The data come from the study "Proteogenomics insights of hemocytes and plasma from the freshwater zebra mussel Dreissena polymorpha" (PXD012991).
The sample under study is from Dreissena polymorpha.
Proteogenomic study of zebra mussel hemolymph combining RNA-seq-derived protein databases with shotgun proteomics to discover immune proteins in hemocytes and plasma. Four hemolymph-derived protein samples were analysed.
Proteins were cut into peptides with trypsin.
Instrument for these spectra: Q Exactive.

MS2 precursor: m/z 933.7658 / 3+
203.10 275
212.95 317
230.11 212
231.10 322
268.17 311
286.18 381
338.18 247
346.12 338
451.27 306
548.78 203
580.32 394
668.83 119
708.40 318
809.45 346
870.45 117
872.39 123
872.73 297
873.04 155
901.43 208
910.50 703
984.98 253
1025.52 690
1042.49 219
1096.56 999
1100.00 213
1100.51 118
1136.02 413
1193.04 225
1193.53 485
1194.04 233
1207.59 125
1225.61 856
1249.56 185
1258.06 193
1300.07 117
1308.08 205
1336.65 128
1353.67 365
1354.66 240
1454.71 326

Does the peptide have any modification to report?
No.

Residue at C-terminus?
Residue: arginine (R).

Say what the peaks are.
y(2) (338.18), y(3) (451.27), y(4) (580.32), y(5) (708.40), y(6) (809.45), y(7) (910.50), y(8) (1025.52), y(9) (1096.56), y(9) 2+ (548.78), y(10) (1225.61), y(11) (1353.67), y(12) (1454.71), y(16) 2+ (984.98), y(17) 2+ (1042.49), y(18) 2+ (1100.00), y(20) 2+ (1193.04), y(22) 2+ (1308.08), y(22) 3+ (872.39), b(3) (286.18), y(10)-H2O (1207.59), y(11)-NH3 (1336.65), y(11)-NH3 2+ (668.83), b(3)-H2O (268.17), internal TT (203.10), internal QT (230.11), internal TE (231.10), internal TED (346.12), y(22) 3+ 13C (872.73)

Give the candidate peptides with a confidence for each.
1) ALTEDADDKEEQTQEADTTKELYR | 0.99